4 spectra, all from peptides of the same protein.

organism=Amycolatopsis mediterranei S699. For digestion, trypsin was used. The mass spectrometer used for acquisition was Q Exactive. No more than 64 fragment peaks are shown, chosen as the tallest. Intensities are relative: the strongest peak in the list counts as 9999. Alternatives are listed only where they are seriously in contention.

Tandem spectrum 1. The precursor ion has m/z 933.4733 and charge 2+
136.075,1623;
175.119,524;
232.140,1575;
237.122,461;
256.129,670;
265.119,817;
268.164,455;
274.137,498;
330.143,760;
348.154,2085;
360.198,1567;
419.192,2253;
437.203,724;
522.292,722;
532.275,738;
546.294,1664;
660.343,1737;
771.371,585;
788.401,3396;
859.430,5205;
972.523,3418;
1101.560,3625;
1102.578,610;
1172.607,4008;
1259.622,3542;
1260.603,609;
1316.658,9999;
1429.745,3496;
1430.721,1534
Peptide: YTTALGSAELAQNSVQGR (confidence 99%)
Assignments: 175.119 is y1, 232.140 is y2, 360.198 is y3, 546.294 is y5, 660.343 is y6, 788.401 is y7, 859.430 is y8, 972.523 is y9, 1101.560 is y10, 1172.607 is y11, 1259.622 is y12, 1316.658 is y13, 1429.745 is y14, 265.119 is b2, 437.203 is b4, 771.371 is y7-NH3, 348.154 is b3-H2O, 419.192 is b4-H2O, 532.275 is b5-H2O, 237.122 is a2, 256.129 is int TTA-H2O, 274.137 is int TTA, 330.143 is int QNS, 136.075 is immonium Y

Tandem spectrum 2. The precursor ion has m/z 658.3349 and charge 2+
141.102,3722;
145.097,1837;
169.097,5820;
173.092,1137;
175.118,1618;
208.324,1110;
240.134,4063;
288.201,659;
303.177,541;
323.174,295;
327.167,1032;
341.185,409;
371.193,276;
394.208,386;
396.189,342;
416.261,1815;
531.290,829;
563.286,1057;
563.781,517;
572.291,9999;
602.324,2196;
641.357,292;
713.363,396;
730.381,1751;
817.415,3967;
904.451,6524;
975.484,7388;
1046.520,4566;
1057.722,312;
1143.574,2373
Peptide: TAPAASSQADIQR (confidence 99%)
Assignments: 175.118 is y1, 303.177 is y2, 416.261 is y3, 531.290 is y4, 602.324 is y5, 730.381 is y6, 817.415 is y7, 904.451 is y8, 975.484 is y9, 1046.520 is y10, 1143.574 is y11, 572.291 is y11++, 173.092 is b2, 341.185 is b4, 713.363 is y6-NH3, 563.286 is y11-H2O++, 563.781 is y11-NH3++, 323.174 is b4-H2O, 394.208 is b5-H2O, 145.097 is a2, 141.102 is int AP-CO, 169.097 is int AP, 240.134 is int APA, 327.167 is int PAAS

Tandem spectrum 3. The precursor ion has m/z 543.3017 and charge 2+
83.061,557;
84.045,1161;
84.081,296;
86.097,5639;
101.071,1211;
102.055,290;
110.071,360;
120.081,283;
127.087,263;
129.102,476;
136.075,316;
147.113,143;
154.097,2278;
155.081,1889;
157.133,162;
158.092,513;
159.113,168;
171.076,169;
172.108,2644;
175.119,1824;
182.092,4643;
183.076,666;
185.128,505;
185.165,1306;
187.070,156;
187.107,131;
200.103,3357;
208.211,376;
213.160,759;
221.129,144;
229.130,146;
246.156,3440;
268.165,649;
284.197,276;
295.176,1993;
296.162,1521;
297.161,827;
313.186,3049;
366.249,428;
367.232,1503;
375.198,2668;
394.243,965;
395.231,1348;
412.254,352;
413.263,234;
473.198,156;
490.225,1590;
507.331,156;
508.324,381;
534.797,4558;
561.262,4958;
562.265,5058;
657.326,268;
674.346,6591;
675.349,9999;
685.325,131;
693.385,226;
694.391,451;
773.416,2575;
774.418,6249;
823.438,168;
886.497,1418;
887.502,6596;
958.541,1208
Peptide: QALVLADEAR (confidence 99%)
Assignments: 175.119 is y1, 246.156 is y2, 375.198 is y3, 490.225 is y4, 561.262 is y5, 674.346 is y6, 773.416 is y7, 886.497 is y8, 200.103 is b2, 313.186 is b3, 412.254 is b4, 158.092 is y1-NH3, 229.130 is y2-NH3, 473.198 is y4-NH3, 657.326 is y6-NH3, 182.092 is b2-H2O, 183.076 is b2-NH3, 295.176 is b3-H2O, 296.162 is b3-NH3, 394.243 is b4-H2O, 395.231 is b4-NH3, 507.331 is b5-H2O, 101.071 is a1, 172.108 is a2, 157.133 is int AL-CO, 185.128 is int AL, 185.165 is int LV-CO, 187.070 is int AD, 213.160 is int LV, 284.197 is int ALV, 84.045 is immonium E-H2O, 86.097 is immonium L/I, 102.055 is immonium E

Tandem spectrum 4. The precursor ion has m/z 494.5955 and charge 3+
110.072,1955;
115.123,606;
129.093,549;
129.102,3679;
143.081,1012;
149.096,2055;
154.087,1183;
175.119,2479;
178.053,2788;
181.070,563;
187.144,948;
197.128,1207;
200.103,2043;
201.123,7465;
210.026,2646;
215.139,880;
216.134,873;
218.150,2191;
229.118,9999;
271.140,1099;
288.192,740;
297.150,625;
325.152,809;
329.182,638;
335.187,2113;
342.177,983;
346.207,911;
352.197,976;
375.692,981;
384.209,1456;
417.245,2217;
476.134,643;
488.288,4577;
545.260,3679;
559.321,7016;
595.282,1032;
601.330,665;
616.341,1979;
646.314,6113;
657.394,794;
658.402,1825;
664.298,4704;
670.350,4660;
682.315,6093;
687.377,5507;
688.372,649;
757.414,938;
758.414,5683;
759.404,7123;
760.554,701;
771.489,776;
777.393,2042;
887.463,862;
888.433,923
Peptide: TLHDQSLQAAAQAK (confidence 99%)
Assignments: 218.150 is y2, 346.207 is y3, 417.245 is y4, 559.321 is y6, 687.377 is y7, 215.139 is b2, 352.197 is b3, 595.282 is b5, 682.315 is b6, 129.102 is y1-H2O, 201.123 is y2-NH3, 329.182 is y3-NH3, 670.350 is y7-NH3, 197.128 is b2-H2O, 664.298 is b6-H2O, 777.393 is b7-H2O, 187.144 is a2, 143.081 is int AA, 200.103 is int QA, 271.140 is int QAA, 342.177 is int QAAA, 110.072 is immonium H

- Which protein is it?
  Phage shock protein A (RAM_32210, A0A9R0P280).

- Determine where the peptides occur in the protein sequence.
  QALVLADEAR (78-87), TLHDQSLQAAAQAK (121-134), YTTALGSAELAQNSVQGR (197-214), TAPAASSQADIQR (252-264).

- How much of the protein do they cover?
  55 of 279 amino acid residues (20%).